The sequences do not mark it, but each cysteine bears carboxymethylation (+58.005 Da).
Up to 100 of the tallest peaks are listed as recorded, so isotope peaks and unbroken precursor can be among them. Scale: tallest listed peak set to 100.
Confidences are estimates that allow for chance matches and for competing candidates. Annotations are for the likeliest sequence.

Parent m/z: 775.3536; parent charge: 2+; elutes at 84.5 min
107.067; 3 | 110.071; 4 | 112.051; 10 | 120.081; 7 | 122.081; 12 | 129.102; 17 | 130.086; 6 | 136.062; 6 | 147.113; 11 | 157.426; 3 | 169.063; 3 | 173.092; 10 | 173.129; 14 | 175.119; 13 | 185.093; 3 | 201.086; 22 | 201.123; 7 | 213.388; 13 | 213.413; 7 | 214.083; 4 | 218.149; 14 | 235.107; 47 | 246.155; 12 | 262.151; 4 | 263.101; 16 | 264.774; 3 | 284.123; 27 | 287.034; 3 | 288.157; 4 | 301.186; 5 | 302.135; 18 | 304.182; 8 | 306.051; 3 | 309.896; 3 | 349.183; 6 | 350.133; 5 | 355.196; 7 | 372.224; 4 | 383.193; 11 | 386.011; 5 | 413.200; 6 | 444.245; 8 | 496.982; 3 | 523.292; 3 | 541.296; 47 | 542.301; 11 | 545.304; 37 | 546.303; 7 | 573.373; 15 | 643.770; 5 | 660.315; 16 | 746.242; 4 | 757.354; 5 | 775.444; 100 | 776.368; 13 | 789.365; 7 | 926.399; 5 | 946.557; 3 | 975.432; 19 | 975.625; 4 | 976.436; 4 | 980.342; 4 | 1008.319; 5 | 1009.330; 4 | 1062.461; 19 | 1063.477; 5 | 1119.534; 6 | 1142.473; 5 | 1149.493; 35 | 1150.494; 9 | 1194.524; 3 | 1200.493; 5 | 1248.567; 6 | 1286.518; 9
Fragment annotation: 175.119 y1; 262.151 y2; 349.183 y3; 545.304 y5; 789.365 y7; 975.432 y9; 1062.461 y10; 1149.493 y11; 1248.567 y12; 201.086 b2; 302.135 b3; 284.123 b3-H2O; 383.193 b4-H2O; 173.092 a2; 288.157 internal TVS; 546.303 y5 13C; 976.436 y9 13C; 1150.494 y11 13C
ID: AETVSSGEEDPVSSR
Estimated confidence: 99%
PTMs: none; Formula: C61H100N18O29; Precursor mass error: +1.5 ppm; From protein: G protein-regulated inducer of neurite outgrowth 1 (GPRIN1, F7CTE5); Location: 448-462; Taxon: Callithrix jacchus; Observed mass: 1548.693 Da; Order not fixed by the main ion series: A1-E2, G7-E8, E9-D10, P11-V12
Looks chimeric with: DFSGSESCHPPEAK (2+), giving 147.113 y1; 218.149 y2; 263.101 b2; 350.133 b3; 444.245 y4; 541.296 y5; 926.399 y8; 1142.473 y10

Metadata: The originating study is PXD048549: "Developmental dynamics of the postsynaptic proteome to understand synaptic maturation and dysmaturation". The study covers Callithrix jacchus and Mus musculus. The sample: health: normal; time: adult; extract: postsynaptic density fraction. Proteins were digested with trypsin. The fragmentation method was HCD, and the measurements were made on Q Exactive HF-X.